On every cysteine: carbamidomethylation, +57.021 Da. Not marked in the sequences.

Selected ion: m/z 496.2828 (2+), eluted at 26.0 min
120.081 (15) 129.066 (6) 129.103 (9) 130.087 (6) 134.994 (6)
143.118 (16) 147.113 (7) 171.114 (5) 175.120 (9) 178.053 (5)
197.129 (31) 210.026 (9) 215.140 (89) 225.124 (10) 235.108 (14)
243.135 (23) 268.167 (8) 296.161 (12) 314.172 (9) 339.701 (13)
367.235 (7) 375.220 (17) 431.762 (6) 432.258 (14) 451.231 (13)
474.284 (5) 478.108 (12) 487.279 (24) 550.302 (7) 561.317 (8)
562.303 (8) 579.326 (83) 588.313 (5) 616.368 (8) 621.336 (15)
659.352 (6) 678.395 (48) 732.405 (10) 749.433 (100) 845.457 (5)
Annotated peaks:
749.433,y6
215.140,a2
579.326,y4
678.395,y5
487.279,precursor-18^2
243.135,b2
375.220,y6^2
143.118,int AV-28
120.081,imm F
432.258,y3
339.701,y5^2
296.161,b3-18
225.124,b2-18
732.405,y6-17
129.103,y1-18
314.172,b3
561.317,y4-18
562.303,y4-17
147.113,y1
431.762,y7^2
130.087,y1-17
845.457,b7
474.284,int AVFR
171.114,int AV
Putative peptide: ELAVFREK
Confidence: 99%
Molecular formula: C45H74N12O13 | Calculated mass: 990.5498 Da | Explained intensity: 77% | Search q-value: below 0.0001 | Protein match: Insulin-like growth factor-binding protein 2 (IGFBP2, P18065) | Position in protein: 187-194 | Observed mass: 990.551 Da | Order taken from the database: R6-E7

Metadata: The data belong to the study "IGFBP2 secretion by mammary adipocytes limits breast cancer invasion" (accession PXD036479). Organism: Homo sapiens. Sample details: material: conditioned medium; extract: GFP-trap immunoprecipitation after DTBP cross-linking. The peptides result from digestion with trypsin. MS/MS on Q Exactive HF, fragmentation by HCD.